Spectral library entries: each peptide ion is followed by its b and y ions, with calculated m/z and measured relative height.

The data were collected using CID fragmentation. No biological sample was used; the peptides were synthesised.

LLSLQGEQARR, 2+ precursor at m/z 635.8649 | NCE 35
227.175[30] "b2",
314.207[47] "b3",
330.183[2] "y5++",
331.220[6] "y2",
358.694[9] "y6++",
402.257[5] "y3",
422.723[14] "y7++",
427.292[6] "b4",
479.265[25] "y8++",
522.781[100] "y9++",
530.316[72] "y4",
548.809[3] "b10++",
555.350[9] "b5",
579.323[25] "y10++",
612.372[12] "b6",
659.358[3] "y5",
716.380[31] "y6",
741.414[9] "b7",
844.438[11] "y7",
869.473[3] "b8",
940.510[34] "b9",
957.522[5] "y8",
1044.554[12] "y9",
1096.611[86] "b10"

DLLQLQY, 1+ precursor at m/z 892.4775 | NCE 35
310.140[1] "y2",
342.202[10] "b3",
423.224[5] "y3",
470.261[22] "b4",
551.282[11] "y4",
583.345[73] "b5",
664.366[9] "y5",
711.404[100] "b6"

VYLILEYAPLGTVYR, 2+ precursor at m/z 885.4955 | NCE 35
338.182[2] "y2",
376.223[5] "b3",
437.251[2] "y3",
489.307[6] "b4",
538.298[3] "y4",
595.320[6] "y5",
602.391[6] "b5",
697.888[3] "y12++",
708.404[2] "y6",
731.434[17] "b6",
754.430[3] "y13++",
805.457[100] "y7",
835.961[2] "y14++",
876.494[58] "y8",
894.497[7] "b7",
965.534[58] "b8",
1039.557[38] "y9",
1168.600[23] "y10",
1175.671[5] "b10",
1232.693[2] "b11",
1281.684[20] "y11",
1333.740[1] "b12",
1394.768[3] "y12"